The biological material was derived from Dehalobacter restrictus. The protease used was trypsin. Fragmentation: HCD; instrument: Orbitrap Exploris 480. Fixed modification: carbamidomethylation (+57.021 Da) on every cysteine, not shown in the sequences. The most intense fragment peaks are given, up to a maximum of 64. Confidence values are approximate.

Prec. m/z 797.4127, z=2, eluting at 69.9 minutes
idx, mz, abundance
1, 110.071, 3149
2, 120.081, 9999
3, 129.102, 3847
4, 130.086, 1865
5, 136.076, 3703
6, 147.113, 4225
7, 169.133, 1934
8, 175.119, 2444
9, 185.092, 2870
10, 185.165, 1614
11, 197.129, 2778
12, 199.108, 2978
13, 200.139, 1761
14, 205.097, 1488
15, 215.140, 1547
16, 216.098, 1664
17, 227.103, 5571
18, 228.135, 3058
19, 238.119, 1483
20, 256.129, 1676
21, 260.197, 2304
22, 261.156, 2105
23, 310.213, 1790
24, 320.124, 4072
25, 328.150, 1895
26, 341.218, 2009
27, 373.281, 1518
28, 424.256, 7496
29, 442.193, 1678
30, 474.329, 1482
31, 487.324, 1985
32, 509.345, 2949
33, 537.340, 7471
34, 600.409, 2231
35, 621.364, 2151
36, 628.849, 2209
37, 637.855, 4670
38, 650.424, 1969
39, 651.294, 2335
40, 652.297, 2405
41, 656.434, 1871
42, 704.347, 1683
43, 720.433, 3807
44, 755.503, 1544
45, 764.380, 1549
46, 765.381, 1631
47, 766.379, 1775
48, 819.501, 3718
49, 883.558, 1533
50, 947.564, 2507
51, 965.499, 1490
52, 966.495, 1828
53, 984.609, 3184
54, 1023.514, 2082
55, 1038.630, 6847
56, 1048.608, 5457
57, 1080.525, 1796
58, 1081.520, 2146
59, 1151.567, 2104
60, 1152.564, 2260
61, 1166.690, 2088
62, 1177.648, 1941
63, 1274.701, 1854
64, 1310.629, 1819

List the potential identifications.
FGDPETQVVM[+15.9949]TLLK
Estimated probability: 99%

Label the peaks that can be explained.
147.113 = y1, 260.197 = y2, 373.281 = y3, 474.329 = y4, 621.364 = y5, 720.433 = y6, 819.501 = y7, 947.564 = y8, 1048.608 = y9, 1177.648 = y10, 1274.701 = y11, 637.855 = y11^2+, 205.097 = b2, 320.124 = b3, 129.102 = y1-H2O, 130.086 = y1-NH3, 656.434 = y6-CH4SO, 755.503 = y7-CH4SO, 883.558 = y8-CH4SO, 984.609 = y9-CH4SO, 628.849 = y11-H2O^2+, 328.150 = int. PET, 120.081 = immonium F

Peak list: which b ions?
b2 and b3.

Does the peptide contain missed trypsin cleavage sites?
Zero.